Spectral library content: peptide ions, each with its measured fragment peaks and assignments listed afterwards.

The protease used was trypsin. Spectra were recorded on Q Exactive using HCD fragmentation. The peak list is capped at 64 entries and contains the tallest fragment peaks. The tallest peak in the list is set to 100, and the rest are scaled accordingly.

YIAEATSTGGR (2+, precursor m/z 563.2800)
102.055	2	imm(E)
110.072	16	?
112.087	2	imm(R-17)
115.087	2	?
116.071	3	?
119.049	3	?
120.081	4	?
129.102	20	?
130.087	8	?
132.081	2	?
136.076	100	imm(Y)
138.128	2	?
140.143	3	?
140.617	3	?
141.066	2	?
147.102	6	?
147.113	11	?
150.128	2	?
155.082	3	internal AT-18
157.134	3	internal IA-28
158.093	5	y1-17
159.092	7	?
168.138	3	?
169.134	2	?
173.092	8	internal AT
173.128	6	?
175.119	12	y1
183.112	2	?
185.129	6	internal IA
201.088	10	internal AE
201.125	2	?
215.139	14	?
219.116	2	?
223.157	3	?
239.112	2	?
243.134	6	?
244.166	9	?
246.127	5	?
249.098	3	?
249.160	65	a2
251.151	6	?
255.147	5	?
258.144	3	?
267.109	9	?
272.126	6	internal AEA
272.175	8	?
277.154	14	b2
348.191	3	b3
351.218	3	?
408.186	2	?
463.278	3	?
477.244	7	?
517.306	2	?
578.293	12	y6
588.347	8	?
601.329	3	?
649.328	24	b6
701.427	6	?
710.383	2	?
778.368	14	y8
805.383	3	?
831.399	6	y9-18
849.407	54	y9
876.440	6	?
Confidence: 99%